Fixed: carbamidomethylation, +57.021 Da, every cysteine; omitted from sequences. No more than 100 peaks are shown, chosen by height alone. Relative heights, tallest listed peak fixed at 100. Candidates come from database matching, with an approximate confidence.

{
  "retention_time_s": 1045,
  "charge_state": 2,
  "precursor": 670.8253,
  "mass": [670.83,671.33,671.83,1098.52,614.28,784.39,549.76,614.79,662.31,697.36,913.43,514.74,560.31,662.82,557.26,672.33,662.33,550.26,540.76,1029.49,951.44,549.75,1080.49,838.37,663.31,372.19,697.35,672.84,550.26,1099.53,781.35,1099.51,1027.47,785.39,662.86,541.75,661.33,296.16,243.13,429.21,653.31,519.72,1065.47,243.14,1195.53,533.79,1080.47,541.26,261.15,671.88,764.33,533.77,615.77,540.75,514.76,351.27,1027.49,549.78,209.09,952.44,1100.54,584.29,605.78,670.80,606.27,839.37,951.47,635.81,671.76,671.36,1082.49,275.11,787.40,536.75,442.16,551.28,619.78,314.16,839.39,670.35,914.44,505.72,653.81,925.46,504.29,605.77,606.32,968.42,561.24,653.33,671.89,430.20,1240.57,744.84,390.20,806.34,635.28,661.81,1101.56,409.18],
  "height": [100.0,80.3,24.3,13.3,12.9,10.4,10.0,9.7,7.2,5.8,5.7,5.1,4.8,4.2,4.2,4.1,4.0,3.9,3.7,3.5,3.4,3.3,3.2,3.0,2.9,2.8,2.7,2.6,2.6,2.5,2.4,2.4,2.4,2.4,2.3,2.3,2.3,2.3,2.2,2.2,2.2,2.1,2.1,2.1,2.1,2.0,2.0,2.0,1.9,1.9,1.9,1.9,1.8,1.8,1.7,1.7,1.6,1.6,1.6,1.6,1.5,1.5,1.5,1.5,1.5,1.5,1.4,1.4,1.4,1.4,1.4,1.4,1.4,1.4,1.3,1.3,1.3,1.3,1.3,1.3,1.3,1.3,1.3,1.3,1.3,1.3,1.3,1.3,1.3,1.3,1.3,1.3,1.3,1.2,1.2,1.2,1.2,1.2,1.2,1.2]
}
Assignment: LEANESHGLENK
Confidence in the match: very strong, 99%
Molecular formula: C55H89N17O22 | Precursor error: -0.6 ppm | Stretches of unproven order: N11-K12
Ion assignments: y2 = 261.15, y3 = 390.20, y5 = 560.31, y6 = 697.36, y7 = 784.39, y8 = 913.43, y9 = 1027.47, y10 = 1098.52, y10(2+) = 549.76, y11(2+) = 614.28, b2 = 243.13, b5 = 557.26, b7 = 781.35, b8 = 838.37, b9 = 951.44, b10 = 1080.49, b10(2+) = 540.75, y3-H2O = 372.19, y9-NH3(2+) = 505.72, y11-NH3(2+) = 605.77, b3-H2O = 296.16, b7-NH3 = 764.33, parent-H2O(2+) = 661.81, parent-NH3(2+) = 662.31, parent(2+) = 670.83, y10(2+) 13C = 550.26, y11-NH3(2+) 13C = 606.27, y11(2+) 13C = 614.79, parent(2+) 13C = 671.33, parent(2+) 13C2 = 671.83, parent(2+) 13C3 = 672.33, y7 13C = 785.39, b8 13C = 839.37, y8 13C = 914.44, y10 13C = 1099.53, y10 13C2 = 1100.54

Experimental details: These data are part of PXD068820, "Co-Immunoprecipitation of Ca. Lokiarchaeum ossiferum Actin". The sample originates from Candidatus Lokiarchaeum ossiferum. Sample conditions: material: formaldehyde-crosslinked cell lysate; treatment: IgG beads (control); extract: immunoprecipitation, on-bead digest. Protease: trypsin. Acquisition was done on timsTOF HT.